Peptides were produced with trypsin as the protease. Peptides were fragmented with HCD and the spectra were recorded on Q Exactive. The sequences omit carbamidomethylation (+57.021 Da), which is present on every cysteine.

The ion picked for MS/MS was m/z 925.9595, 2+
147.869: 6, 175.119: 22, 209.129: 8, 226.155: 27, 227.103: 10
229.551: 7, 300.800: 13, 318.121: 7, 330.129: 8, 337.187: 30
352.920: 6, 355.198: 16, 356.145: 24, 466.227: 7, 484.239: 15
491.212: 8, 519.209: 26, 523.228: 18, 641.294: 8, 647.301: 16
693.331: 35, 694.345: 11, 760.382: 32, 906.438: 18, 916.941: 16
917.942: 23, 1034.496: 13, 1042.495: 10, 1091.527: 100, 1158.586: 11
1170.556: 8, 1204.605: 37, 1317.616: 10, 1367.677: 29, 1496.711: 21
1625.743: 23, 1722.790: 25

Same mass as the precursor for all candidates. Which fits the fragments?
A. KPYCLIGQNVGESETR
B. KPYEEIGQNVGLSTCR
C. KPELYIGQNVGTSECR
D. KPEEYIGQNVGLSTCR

KPEEYIGQNVGLSTCR, labeled D.

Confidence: confident, 99%
Peaks accounted for:
ion	m/z
y_10	1091.527
y_11	1204.605
y_6	693.331
b_6	760.382
b_3-18	337.187
y_12	1367.677
b_2	226.155
PEEY internal	519.209
y_15	1722.790
PEE internal	356.145
y_14	1625.743
y_1	175.119
y_13	1496.711
y_8	906.438
y_4	523.228
precursor-18(2+)	916.941
b_3	355.198
b_5	647.301
b_4	484.239
y_9	1034.496
b_10	1158.586
b_9-17	1042.495
PE internal	227.103
b_2-17	209.129
b_4-18	466.227
y_2-17	318.121